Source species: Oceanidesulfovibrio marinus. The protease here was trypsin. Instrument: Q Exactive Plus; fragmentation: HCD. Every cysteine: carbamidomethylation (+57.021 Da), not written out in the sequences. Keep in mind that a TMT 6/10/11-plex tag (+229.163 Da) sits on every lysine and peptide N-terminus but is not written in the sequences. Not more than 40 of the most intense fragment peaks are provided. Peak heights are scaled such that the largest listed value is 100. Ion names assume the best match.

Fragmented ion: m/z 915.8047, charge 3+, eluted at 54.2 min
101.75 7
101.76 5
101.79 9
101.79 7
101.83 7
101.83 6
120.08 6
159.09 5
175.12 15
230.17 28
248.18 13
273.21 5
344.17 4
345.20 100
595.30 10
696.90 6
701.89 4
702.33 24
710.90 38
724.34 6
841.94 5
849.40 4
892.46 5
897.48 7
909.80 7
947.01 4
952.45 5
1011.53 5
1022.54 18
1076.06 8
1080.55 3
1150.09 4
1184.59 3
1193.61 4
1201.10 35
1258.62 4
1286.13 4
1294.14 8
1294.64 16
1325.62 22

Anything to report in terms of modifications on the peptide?
Yes. Mods: deamidation on N1.

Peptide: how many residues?
It has 19 residues.

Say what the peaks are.
m/z 175.12: y1 +R
m/z 595.30: y4 +FSW
m/z 724.34: y5 +E
m/z 952.45: y7 +VE
m/z 1325.62: y10 +PFE
m/z 841.94: y11(2+) +K
m/z 892.46: y12(2+) +T
m/z 1022.54: y14(2+) +FL
m/z 1201.10: y18(2+)
m/z 345.20: b1 +N[+0.9840]
m/z 702.33: b5
m/z 849.40: b6 +F
m/z 710.90: b9(2+) +LTK
m/z 897.48: b12(2+) +PFE
m/z 947.01: b13(2+) +V
m/z 1011.53: b14(2+) +E
m/z 1076.06: b15(2+) +E
m/z 344.17: y2-17
m/z 701.89: b9-18(2+)
m/z 1184.59: b17-17(2+)
m/z 909.80: prec-18(3+)
m/z 120.08: immonium F
m/z 159.09: immonium W
m/z 230.17: whole tag

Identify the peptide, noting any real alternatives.
N[+0.9840]GANDFLTKPFEVEEFSWR
Confidence in the match: 0.99

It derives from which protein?
Response regulator (DQK91_04805, A0A6P1ZK73), residues 223 to 241.

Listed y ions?
y1, y4, y5, y7, y10, y11, y12, y14 and y18.

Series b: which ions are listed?
b1, b5, b6, b9, b12, b13, b14 and b15.